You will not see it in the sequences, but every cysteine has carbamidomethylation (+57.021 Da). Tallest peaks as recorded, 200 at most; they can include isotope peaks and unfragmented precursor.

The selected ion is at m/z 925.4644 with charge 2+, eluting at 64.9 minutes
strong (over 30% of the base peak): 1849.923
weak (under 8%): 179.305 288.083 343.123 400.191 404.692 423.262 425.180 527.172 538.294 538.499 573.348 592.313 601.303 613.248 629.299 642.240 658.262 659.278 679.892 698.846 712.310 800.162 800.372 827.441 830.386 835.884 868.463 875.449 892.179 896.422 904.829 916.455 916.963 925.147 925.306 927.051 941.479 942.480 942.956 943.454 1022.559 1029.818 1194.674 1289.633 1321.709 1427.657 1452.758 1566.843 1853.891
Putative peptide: DGNLEEAVLKNEDYIK, probable
PTMs: none
Monoisotopic mass: 1848.9105 Da
Backbone bonds with an ion: 8 of 15
Source protein: Isoleucine--tRNA ligase (ileS, A5FM29)
Location: 1085-1100
Organism: Flavobacterium johnsoniae
Precursor neutral mass: 1848.914 Da
Annotated peaks: 423.262: y_3; 538.294: y_4; 1022.559: y_8; 1321.709: y_11; 400.191: b_4; 658.262: b_6; 941.479: b_9; 592.313: b_11++; 1427.657: b_13; 916.455: precursor-H2O++; 1849.923: precursor; 916.963: precursor-H2O++ M+1; 942.480: b_9 M+1

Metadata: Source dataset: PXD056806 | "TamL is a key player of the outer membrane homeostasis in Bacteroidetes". Material from Flavobacterium johnsoniae was analysed. Conditions of this sample: medium: CYE medium. Enzyme: trypsin. The mass spectrometer was timsTOF Pro.